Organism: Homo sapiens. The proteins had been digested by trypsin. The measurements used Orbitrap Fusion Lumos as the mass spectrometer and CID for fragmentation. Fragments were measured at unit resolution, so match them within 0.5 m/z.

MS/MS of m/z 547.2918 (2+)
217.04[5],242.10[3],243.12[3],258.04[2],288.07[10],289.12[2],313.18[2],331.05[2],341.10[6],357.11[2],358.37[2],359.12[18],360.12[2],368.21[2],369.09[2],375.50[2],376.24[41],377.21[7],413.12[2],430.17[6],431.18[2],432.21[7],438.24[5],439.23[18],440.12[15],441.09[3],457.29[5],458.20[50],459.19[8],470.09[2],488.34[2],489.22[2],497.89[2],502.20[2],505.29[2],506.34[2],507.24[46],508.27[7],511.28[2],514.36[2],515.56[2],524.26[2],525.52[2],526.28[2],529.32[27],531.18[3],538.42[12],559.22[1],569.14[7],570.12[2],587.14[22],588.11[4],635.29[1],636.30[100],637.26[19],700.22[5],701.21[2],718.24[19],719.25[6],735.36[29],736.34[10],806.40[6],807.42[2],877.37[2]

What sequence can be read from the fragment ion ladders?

Charge 2+ and m/z 547.2918 put the neutral mass of the precursor at 1092.569 Da.

y-ion series, C-terminus onward, starting at 19.018 (water plus a proton):
y1 376.24: +357.22 = K(+229.16)
y2 507.24: +131.00 = M
y3 636.30: +129.06 = E
y4 735.36: +99.06 = V
y5 806.40: +71.04 = A
y6 877.37: +70.97 = A
Going from the last y ion to the whole peptide (MH+): 216.21 = a mass that would fit D + T, or E + S

b ladder (N-terminus first), start = proton (1.007):
b2 217.04: +216.03 = a mass that would fit D + T, or E + S
b3 288.07: +71.03 = A
b4 359.12: +71.05 = A
b5 458.20: +99.08 = V
b6 587.14: +128.94 = E
b7 718.24: +131.10 = M
Last b ion to whole peptide (MH+, less water): 357.33 = K(+229.16)

The steps fix [216.03]AAVEMK[TMT6plex], where a mass stands for residues that they leave open.

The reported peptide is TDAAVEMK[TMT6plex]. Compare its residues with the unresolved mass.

216.03 = TD (calculated 216.075)
Peptide mass: 1092.569 Da (calculated).

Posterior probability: 99%
Assigned peaks: 217.04 b2 | 288.07 b3 | 341.10 b4-H2O | 359.12 b4 | 360.12 b4 iso1 | 368.21 y4^2+ | 376.24 y1 | 377.21 y1 iso1 | 439.23 y6^2+ | 458.20 b5 | 459.19 b5 iso1 | 507.24 y2 | 508.27 y2 iso1 | 538.42 parent-H2O^2+ | 569.14 b6-H2O | 570.12 b6-H2O iso1 | 587.14 b6 | 588.11 b6 iso1 | 636.30 y3 | 637.26 y3 iso1 | 700.22 b7-H2O | 701.21 b7-H2O iso1 | 718.24 b7 | 719.25 b7 iso1 | 735.36 y4 | 736.34 y4 iso1 | 806.40 y5 | 807.42 y5 iso1 | 877.37 y6